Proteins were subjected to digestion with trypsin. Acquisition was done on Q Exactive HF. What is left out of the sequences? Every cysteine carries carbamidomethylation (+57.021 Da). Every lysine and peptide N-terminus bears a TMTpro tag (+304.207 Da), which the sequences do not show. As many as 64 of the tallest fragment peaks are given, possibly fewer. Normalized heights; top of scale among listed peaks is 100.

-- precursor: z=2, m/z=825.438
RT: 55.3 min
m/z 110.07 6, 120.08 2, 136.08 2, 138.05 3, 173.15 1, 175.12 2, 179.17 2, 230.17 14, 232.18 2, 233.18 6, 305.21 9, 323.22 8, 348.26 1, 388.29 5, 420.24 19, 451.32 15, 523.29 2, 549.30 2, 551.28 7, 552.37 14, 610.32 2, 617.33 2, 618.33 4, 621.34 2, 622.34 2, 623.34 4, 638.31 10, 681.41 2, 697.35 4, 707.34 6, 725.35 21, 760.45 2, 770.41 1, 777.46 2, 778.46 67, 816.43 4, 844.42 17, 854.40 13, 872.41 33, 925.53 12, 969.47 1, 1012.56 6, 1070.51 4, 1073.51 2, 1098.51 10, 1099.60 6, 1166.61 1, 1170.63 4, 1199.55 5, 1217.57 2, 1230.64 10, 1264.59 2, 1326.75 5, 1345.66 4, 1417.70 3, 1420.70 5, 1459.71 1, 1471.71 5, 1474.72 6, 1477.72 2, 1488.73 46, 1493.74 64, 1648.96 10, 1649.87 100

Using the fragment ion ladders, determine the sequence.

The neutral mass of the precursor (m/z 825.438, 2+) is 1648.861 Da.

y series, read from the C-terminus, starting from water plus a proton (19.018):
y1 451.32: +432.30 = K(+304.21)
y2 552.37: +101.05 = T
y3 681.41: +129.04 = E
y4 778.46: +97.05 = P
y5 925.53: +147.07 = F
y6 1012.56: +87.03 = S
y7 1099.60: +87.04 = S
y8 1230.64: +131.04 = M
The gap from the last y ion to the whole peptide (MH+) is 419.23, which corresponds to D with the terminal +304.21

b series (read from the N-terminus; start 1.007, a proton):
b1 420.24: +419.23 = D with the terminal +304.21
b2 551.28: +131.04 = M
b3 638.31: +87.03 = S
b4 725.35: +87.04 = S
b5 872.41: +147.06 = F
b6 969.47: +97.06 = P
b7 1098.51: +129.04 = E
b8 1199.55: +101.04 = T
From the final b ion to the whole peptide (MH+ minus water): 432.31 = K(+304.21)

The matching peptide is DMSSFPETK; 1648.863 Da is its calculated mass.

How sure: 99%
Ions assigned: 451.32 y1+ +K; 552.37 y2+ +T; 681.41 y3+ +E; 778.46 y4+ +P; 925.53 y5+ +F; 1012.56 y6+ +S; 1099.60 y7+ +S; 1230.64 y8+ +M; 420.24 b1+ +D; 551.28 b2+ +M; 638.31 b3+ +S; 725.35 b4+ +S; 872.41 b5+ +F; 969.47 b6+ +P; 1098.51 b7+ +E; 1199.55 b8+ +T; 760.45 y4-H2O+; 707.34 b4-H2O+; 854.40 b5-H2O+; 523.29 a2+; 610.32 a3+; 697.35 a4+; 844.42 a5+; 1070.51 a7+; 816.43 parent-H2O++; 1649.87 parent+; 120.08 immonium F; 305.21 whole tag